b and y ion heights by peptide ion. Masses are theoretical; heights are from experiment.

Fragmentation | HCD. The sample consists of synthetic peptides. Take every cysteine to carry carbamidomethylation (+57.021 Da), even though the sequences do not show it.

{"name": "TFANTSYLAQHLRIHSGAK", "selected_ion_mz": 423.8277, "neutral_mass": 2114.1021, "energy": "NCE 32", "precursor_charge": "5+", "ms2": [[147.113,270,"y1"],[218.150,50,"y2"],[249.123,360,"b2"],[275.171,110,"y3"],[320.160,150,"b3"],[340.202,60,"y9 3+"],[362.203,230,"y4"],[384.727,50,"y7 2+"],[406.567,170,"y11 3+"],[434.203,70,"b4"],[441.269,110,"y8 2+"],[444.262,180,"y12 3+"],[498.616,50,"y13 3+"],[499.262,70,"y5"],[509.799,400,"y9 2+"],[535.251,90,"b5"],[573.828,230,"y10 2+"],[585.309,20,"b15 3+"],[609.347,999,"y11 2+"],[612.346,40,"y6"],[665.889,400,"y12 2+"],[747.420,70,"y13 2+"],[768.448,90,"y7"],[790.936,20,"y14 2+"],[881.532,70,"y8"],[1018.590,70,"y9"]]}

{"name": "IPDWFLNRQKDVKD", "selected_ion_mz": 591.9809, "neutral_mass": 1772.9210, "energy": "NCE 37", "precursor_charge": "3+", "ms2": [[134.045,90,"y1"],[211.144,140,"b2"],[262.140,999,"y2"],[326.171,100,"b3"],[361.208,569,"y3"],[476.235,140,"y4"],[501.770,70,"y8 2+"],[558.312,170,"y9 2+"],[585.806,70,"b9 2+"],[604.330,40,"y5"],[631.846,320,"y10 2+"],[649.854,60,"b10 2+"],[707.367,90,"b11 2+"],[724.886,639,"y11 2+"],[732.389,30,"y6"],[782.399,519,"y12 2+"],[830.926,350,"y13 2+"],[886.446,30,"b7"],[888.490,50,"y7"],[1002.533,200,"y8"],[1115.617,140,"y9"],[1262.685,130,"y10"],[1563.791,30,"y12"]]}

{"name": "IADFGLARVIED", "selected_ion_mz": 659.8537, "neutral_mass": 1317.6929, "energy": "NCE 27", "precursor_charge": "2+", "ms2": [[134.045,90,"y1"],[185.128,649,"b2"],[263.087,300,"y2"],[300.155,869,"b3"],[376.171,100,"y3"],[422.737,200,"b8 2+"],[436.745,20,"y8 2+"],[447.224,90,"b4"],[472.272,240,"b9 2+"],[475.240,20,"y4"],[504.245,190,"b5"],[510.280,40,"y9 2+"],[528.814,50,"b10 2+"],[567.793,10,"y10 2+"],[593.335,120,"b11 2+"],[603.312,20,"y11 2+"],[617.329,90,"b6"],[631.341,200,"y5"],[688.366,20,"b7"],[702.378,529,"y6"],[815.462,220,"y7"],[844.468,120,"b8"],[872.484,999,"y8"],[943.536,360,"b9"],[1019.552,440,"y9"],[1056.620,490,"b10"],[1134.579,789,"y10"],[1185.663,40,"b11"],[1205.616,330,"y11"]]}

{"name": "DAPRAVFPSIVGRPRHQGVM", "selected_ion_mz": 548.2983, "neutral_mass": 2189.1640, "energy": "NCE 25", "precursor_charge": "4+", "ms2": [[150.058,110,"y1"],[187.071,90,"b2"],[256.135,10,"b5 2+"],[305.669,110,"b6 2+"],[379.203,150,"b7 2+"],[417.236,20,"y11 3+"],[427.730,50,"b8 2+"],[471.246,20,"b9 2+"],[478.598,999,"y13 3+"],[511.262,50,"b5"],[519.275,90,"y9 2+"],[527.621,140,"y14 3+"],[568.809,230,"y10 2+"],[586.329,30,"b16 3+"],[610.331,420,"b6"],[625.351,190,"y11 2+"],[629.015,10,"b17 3+"],[636.356,20,"y17 3+"],[648.022,80,"b18 3+"],[668.707,420,"y18 3+"],[668.867,400,"y12 2+"],[681.045,300,"b19 3+"],[717.393,989,"y13 2+"],[757.399,390,"b7"],[790.928,70,"y14 2+"],[941.484,20,"b9"]]}

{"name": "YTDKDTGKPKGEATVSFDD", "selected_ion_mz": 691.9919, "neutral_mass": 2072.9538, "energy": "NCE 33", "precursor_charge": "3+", "ms2": [[134.045,340,"y1"],[249.072,999,"y2"],[265.118,160,"b2"],[380.145,70,"b3"],[396.140,160,"y3"],[455.219,20,"b8 2+"],[483.172,60,"y4"],[508.240,80,"b4"],[567.793,30,"b10 2+"],[596.304,20,"b11 2+"],[623.267,250,"b5"],[660.825,80,"b12 2+"],[696.344,150,"b13 2+"],[724.315,120,"b6"],[726.354,20,"y14 2+"],[746.868,500,"b14 2+"],[796.402,400,"b15 2+"],[839.918,450,"b16 2+"],[909.431,180,"b8"],[913.452,70,"b17 2+"],[970.965,40,"b18 2+"],[1134.579,20,"b10"]]}

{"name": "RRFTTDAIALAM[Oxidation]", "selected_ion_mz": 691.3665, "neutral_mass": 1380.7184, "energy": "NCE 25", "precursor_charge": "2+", "ms2": [[166.053,719,"y1"],[237.090,330,"y2"],[313.210,40,"b2"],[350.174,150,"y3"],[389.204,390,"b6 2+"],[421.212,160,"y4"],[481.264,170,"b8 2+"],[516.783,260,"b9 2+"],[534.296,40,"y5"],[573.325,629,"b10 2+"],[605.333,589,"y6"],[608.844,999,"b11 2+"],[777.400,939,"b6"],[961.521,50,"b8"],[1032.558,80,"b9"],[1069.523,40,"y10"],[1145.643,60,"b10"]]}

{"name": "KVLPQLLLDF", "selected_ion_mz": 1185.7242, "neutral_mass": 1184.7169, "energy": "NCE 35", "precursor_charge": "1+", "ms2": [[228.171,77,"b2"],[281.113,77,"y2"],[341.255,423,"b3"],[394.197,115,"y3"],[566.366,423,"b5"],[620.365,115,"y5"],[679.450,768,"b6"],[792.534,960,"b7"],[845.477,999,"y7"],[905.618,538,"b8"],[958.561,154,"y8"],[1020.645,461,"b9"]]}

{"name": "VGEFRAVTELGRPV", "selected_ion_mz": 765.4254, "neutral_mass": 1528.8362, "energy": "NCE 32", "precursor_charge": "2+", "ms2": [[215.139,428,"y2"],[541.346,143,"y5"],[622.859,714,"y11 2+"],[658.359,999,"b12 2+"],[715.891,856,"y13 2+"],[941.541,143,"y9"],[989.505,143,"b9"]]}

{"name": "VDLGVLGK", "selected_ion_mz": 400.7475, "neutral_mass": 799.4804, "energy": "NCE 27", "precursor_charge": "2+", "ms2": [[147.113,40,"y1"],[204.134,260,"y2"],[215.103,480,"b2"],[293.700,40,"y6 2+"],[317.218,380,"y3"],[328.187,20,"b3"],[385.208,130,"b4"],[416.287,90,"y4"],[473.308,589,"y5"],[586.392,979,"y6"],[701.419,999,"y7"]]}

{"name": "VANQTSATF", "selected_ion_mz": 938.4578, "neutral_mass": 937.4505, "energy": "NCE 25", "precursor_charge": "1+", "ms2": [[171.113,60,"b2"],[267.134,90,"y2"],[285.156,210,"b3"],[338.171,20,"y3"],[413.214,639,"b4"],[514.262,999,"b5"],[526.251,250,"y5"],[601.294,440,"b6"],[654.309,999,"y6"],[672.331,819,"b7"],[768.352,220,"y7"],[773.379,599,"b8"],[839.389,30,"y8"]]}

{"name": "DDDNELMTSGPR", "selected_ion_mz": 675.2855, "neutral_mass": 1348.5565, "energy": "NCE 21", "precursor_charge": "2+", "ms2": [[231.061,100,"b2"],[272.172,110,"y2"],[329.193,340,"y3"],[346.088,120,"b3"],[416.225,300,"y4"],[460.131,140,"b4"],[517.273,789,"y5"],[560.259,80,"y10 2+"],[589.174,470,"b5"],[648.313,999,"y6"],[702.258,340,"b6"],[761.397,849,"y7"],[833.298,170,"b7"],[890.440,250,"y8"],[934.346,100,"b8"],[1021.378,40,"b9"],[1078.399,20,"b10"],[1119.510,70,"y10"]]}

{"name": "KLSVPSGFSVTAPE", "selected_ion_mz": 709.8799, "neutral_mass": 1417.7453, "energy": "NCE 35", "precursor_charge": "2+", "ms2": [[148.060,30,"y1"],[245.113,999,"y2"],[316.150,50,"y3"],[428.287,50,"b4"],[669.393,10,"b7"],[816.461,30,"b8"],[903.493,40,"b9"],[1002.562,20,"b10"],[1103.609,20,"b11"],[1174.647,50,"b12"]]}

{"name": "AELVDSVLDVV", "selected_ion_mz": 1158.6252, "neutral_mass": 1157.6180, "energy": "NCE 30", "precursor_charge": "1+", "ms2": [[201.087,420,"b2"],[314.171,999,"b3"],[413.239,460,"b4"],[528.266,360,"b5"],[615.298,410,"b6"],[714.367,230,"b7"],[827.451,100,"b8"],[942.478,120,"b9"]]}

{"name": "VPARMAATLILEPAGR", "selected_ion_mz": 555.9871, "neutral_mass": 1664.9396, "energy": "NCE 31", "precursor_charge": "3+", "ms2": [[175.119,50,"y1"],[200.619,100,"y4 2+"],[232.140,30,"y2"],[303.178,50,"y3"],[349.194,10,"b7 2+"],[399.718,50,"b8 2+"],[400.230,999,"y4"],[456.260,110,"b9 2+"],[512.802,30,"b10 2+"],[529.273,480,"y5"],[642.357,869,"y6"],[697.381,100,"b7"],[735.417,30,"y14 2+"],[755.441,290,"y7"],[783.943,100,"y15 2+"],[798.429,270,"b8"],[868.525,60,"y8"],[911.513,639,"b9"],[1024.597,230,"b10"],[1137.681,30,"b11"],[1266.724,10,"b12"]]}